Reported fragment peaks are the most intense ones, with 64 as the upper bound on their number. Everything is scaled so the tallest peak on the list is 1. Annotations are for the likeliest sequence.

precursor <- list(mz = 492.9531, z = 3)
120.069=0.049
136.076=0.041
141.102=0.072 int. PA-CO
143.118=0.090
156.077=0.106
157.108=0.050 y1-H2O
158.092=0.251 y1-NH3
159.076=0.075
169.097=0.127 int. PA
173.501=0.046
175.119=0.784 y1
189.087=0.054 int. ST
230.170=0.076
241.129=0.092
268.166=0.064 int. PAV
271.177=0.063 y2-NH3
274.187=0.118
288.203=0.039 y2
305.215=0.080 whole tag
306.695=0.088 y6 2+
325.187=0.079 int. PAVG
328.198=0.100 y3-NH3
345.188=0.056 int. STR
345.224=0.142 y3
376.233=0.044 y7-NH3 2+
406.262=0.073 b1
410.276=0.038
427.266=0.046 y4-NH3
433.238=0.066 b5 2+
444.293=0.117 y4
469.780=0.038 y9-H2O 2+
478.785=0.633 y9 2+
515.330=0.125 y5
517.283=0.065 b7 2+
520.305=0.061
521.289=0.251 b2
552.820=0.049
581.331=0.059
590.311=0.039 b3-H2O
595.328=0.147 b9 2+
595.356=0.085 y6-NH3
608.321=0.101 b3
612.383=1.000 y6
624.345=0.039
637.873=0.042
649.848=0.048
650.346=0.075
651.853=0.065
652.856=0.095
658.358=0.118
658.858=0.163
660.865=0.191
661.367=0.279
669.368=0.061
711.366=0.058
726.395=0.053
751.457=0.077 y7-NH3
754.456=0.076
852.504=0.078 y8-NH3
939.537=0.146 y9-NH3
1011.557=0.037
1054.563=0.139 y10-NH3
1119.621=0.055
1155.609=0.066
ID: [+304.2071]-TDSTRPAVGLR (high)
Mods: a TMTpro tag on the N-terminus
Calculated monoisotopic mass: 1475.8381 Da
Precursor error: -0.4 ppm
Explained intensity: 69%
Bond coverage: 9 of 10
Protein: Bridge-like lipid transfer protein family member 3A (Bltp3a, A0A8I5ZTR4)

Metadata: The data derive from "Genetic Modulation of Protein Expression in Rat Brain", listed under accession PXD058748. Sample origin: Rattus norvegicus. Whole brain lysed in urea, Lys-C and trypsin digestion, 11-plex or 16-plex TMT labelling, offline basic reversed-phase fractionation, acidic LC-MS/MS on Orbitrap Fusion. The sample: material: whole brain. The proteins had been digested by trypsin. These are HCD spectra acquired on Orbitrap Fusion.